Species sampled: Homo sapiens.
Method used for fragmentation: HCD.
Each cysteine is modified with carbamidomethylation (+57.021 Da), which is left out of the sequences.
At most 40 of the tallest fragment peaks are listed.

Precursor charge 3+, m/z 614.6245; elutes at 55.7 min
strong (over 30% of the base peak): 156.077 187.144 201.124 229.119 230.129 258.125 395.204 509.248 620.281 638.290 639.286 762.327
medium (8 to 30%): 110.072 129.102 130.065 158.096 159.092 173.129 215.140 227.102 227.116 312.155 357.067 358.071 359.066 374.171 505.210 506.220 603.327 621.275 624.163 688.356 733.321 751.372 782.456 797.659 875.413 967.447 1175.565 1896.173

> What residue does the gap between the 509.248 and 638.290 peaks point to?
gap=129.042; residue=glutamate (E); residue mass=129.043

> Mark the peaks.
{"156.077": "y1 +H", "227.116": "y2 +A", "395.204": "y4 +PA", "509.248": "y5 +N", "638.290": "y6 +E", "751.372": "y7 +L", "967.447": "y9 +DT", "258.125": "b2 +WA", "762.327": "b6", "875.413": "b7 +I", "620.281": "y6-H2O", "230.129": "a2", "187.144": "int. TL-CO", "201.124": "int. ID-CO", "215.140": "int. TL", "227.102": "int. PE", "229.119": "int. ID", "374.171": "int. PEF", "505.210": "int. PEFM", "733.321": "int. PEFMID", "110.072": "Imm-H", "159.092": "Imm-W"}

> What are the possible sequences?
- WAPEFMIDTLENPAAH 99%

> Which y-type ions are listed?
y1, y2, y4, y5, y6, y7 and y9.